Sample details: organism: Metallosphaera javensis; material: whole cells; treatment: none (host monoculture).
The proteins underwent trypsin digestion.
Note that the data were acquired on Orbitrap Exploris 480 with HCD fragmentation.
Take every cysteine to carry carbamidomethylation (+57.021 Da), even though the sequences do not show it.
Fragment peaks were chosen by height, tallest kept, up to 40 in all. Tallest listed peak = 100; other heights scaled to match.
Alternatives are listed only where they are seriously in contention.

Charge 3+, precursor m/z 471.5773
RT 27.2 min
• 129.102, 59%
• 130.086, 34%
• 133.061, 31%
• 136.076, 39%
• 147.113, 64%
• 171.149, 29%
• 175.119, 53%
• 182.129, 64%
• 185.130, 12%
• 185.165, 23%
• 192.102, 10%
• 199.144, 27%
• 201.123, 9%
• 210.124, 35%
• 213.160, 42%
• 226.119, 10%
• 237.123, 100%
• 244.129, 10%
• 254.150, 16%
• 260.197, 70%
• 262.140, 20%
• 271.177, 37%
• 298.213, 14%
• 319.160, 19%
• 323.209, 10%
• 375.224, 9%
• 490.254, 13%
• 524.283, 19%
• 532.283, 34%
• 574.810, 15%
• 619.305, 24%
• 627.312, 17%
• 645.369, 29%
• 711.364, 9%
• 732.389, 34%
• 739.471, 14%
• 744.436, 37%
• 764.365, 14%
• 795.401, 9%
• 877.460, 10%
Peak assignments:
m/z 237.123: a2
m/z 147.113: y1
m/z 129.102: y1-H2O
m/z 136.076: immonium Y
m/z 130.086: y1-NH3
m/z 262.140: y2
m/z 627.312: y5
m/z 574.810: y10++
m/z 764.365: y6
m/z 490.254: y4
m/z 244.129: y2-H2O
m/z 877.460: y7
m/z 375.224: y3
Assignment: TYGTILHHN[Deamidated]LDK
Confidence in the match: confident
Competing matches: none
Mods: deamidation on N9; Molecular formula: C63H97N17O20; Monoisotopic mass: 1411.7096 Da; Cleavages seen: 8 of 11; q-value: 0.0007; Observed mass: 1411.710 Da